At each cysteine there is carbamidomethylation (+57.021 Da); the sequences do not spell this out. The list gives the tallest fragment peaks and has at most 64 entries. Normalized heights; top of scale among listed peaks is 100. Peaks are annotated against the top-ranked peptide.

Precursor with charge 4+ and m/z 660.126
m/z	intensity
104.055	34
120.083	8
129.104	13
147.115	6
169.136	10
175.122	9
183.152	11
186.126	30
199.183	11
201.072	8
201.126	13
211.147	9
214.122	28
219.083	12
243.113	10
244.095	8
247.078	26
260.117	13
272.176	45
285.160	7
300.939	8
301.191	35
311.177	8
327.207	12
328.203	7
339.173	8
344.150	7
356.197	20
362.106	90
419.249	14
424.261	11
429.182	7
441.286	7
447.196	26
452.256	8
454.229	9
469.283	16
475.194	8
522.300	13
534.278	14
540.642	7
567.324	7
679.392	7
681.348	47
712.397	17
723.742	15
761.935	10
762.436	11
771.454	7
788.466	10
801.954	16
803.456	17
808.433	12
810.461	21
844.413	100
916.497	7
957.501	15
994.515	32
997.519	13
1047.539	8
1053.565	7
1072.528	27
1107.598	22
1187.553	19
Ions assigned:
| m/z | ion |
|---|---|
| 147.12 | y1 |
| 301.19 | y3 |
| 916.50 | y8 |
| 1053.57 | y9 |
| 712.40 | y13++ |
| 761.94 | y14++ |
| 810.46 | y15++ |
| 540.64 | y15+++ |
| 723.74 | y20+++ |
| 285.16 | b3 |
| 356.20 | b4 |
| 469.28 | b5 |
| 129.10 | y1-H2O |
| 186.13 | y2-H2O |
| 801.95 | y15-NH3++ |
| 339.17 | b4-NH3 |
| 452.26 | b5-NH3 |
| 328.20 | a4 |
| 441.29 | a5 |
| 104.06 | M immonium |
| 762.44 | y14++ isotope |
Peptide: IGNALPLEN(-17.03)IPVGTVIHNIEMKPGK, probability 35% or anything else, probability 65%
Precursor neutral mass: 2636.475 Da

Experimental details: Conditions of this sample: material: bacterial cells; medium: meat simulation medium; time: exponential growth phase. Proteolysis: trypsin. Instrument: Q Exactive HF-X (fragmentation by HCD).